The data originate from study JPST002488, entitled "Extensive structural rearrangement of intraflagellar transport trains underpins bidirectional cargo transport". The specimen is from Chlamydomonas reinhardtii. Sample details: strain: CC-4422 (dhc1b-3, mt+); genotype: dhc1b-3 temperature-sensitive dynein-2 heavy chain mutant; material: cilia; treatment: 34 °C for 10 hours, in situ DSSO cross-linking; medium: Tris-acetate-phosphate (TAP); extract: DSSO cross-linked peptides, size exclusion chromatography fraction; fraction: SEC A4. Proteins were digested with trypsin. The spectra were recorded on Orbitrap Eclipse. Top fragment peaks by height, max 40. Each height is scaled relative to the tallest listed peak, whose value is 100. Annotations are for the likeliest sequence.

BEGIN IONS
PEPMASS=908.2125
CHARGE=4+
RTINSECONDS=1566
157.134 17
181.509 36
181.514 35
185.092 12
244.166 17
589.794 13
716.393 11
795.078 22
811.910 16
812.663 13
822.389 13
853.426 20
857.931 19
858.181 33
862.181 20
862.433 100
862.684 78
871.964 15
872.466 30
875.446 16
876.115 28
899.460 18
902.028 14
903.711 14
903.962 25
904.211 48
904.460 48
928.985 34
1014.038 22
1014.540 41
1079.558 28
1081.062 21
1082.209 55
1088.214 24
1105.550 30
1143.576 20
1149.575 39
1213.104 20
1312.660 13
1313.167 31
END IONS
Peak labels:
904.460 y29(3+)
904.211 prec-NH3(4+) 13C
1014.540 y22(2+) 13C
928.985 y20(2+)
872.466 y19(2+) 13C
903.962 prec-NH3(4+)
1014.038 y22(2+)
862.181 y36(4+)
157.134 a2
244.166 y2
871.964 y19(2+)
903.711 prec-H2O(4+)
822.389 b17-NH3(2+)
716.393 y8
Call: LAPSWGLGHAPGSPQM(+15.99)GLNGMSRPGTAGLVSLAGGSPK [toss-up, 55%]